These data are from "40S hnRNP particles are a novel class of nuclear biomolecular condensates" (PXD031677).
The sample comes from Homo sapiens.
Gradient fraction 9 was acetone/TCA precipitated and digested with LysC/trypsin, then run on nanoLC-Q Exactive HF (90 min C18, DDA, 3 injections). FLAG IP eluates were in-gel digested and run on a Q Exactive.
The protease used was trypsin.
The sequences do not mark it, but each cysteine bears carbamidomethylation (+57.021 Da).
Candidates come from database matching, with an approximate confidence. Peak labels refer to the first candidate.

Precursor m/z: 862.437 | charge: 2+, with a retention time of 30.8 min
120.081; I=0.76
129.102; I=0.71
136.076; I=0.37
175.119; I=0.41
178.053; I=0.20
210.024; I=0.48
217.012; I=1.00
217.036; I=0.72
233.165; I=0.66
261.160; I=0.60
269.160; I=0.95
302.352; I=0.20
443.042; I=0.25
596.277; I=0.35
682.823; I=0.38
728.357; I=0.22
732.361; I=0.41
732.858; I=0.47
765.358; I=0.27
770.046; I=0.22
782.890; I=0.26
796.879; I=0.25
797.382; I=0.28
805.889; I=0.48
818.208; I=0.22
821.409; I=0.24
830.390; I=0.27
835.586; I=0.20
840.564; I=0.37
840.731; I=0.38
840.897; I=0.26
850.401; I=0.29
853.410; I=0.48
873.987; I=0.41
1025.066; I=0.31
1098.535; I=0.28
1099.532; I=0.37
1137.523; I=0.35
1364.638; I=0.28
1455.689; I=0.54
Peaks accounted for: 269.16 [y2+]; 765.36 [y6+]; 1137.52 [y9+]; 1364.64 [y12+]; 682.82 [y12++]; 732.36 [y13++]; 805.89 [y14++]; 261.16 [b2+]; 1455.69 [b13+]; 728.36 [b13++]; 796.88 [b14++]; 797.38 [y14-NH3++]; 233.17 [a2+]; 120.08 [imm F]; 732.86 [y13++ M+1]
Peptide call: IFVGGIKEDTEEHHL - 50%; LFVGGIKEDTEEHHL - 50%
The I/L forms fit the peaks equally well.
Observed mass: 1722.859 Da